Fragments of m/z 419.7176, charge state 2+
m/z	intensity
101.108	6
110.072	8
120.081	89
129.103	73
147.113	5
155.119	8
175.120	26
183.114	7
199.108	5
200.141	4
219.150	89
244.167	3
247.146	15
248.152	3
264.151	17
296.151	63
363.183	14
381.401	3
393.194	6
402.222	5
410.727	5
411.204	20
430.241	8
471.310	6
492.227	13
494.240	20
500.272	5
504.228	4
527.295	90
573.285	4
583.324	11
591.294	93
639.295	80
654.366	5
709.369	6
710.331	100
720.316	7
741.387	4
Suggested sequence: KAFEMGR (99%)
Monoisotopic mass: 837.4167 Da
Precursor mass error: +4.7 ppm
Intensity explained: 39%
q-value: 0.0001
From protein: Indolepyruvate ferredoxin oxidoreductase beta subunit (SAMN02745219_00226, A0A1M6API0)
Protein positions: 184-190
Residues whose order the peaks leave open: M5-G6
Ion assignments: 101.108 [a1+], 120.081 [immonium F], 175.120 [y1+], 183.114 [b2-NH3+], 200.141 [b2+], 363.183 [y3+], 411.204 [parent-NH3++], 492.227 [y4+], 639.295 [y5+], 710.331 [y6+]

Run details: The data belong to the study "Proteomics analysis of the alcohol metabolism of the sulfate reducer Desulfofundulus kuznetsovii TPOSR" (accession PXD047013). Sample: Desulfofundulus sp. TPOSR. Recorded for this sample: strain: TPOSR (DSM 110707); genome: GCF_011393055.1; material: cells; treatment: lactate (20 mM) as electron donor; time: mid-exponential phase. Digestion protease: trypsin. The instrument was Orbitrap Exploris 480, and the fragmentation method was HCD.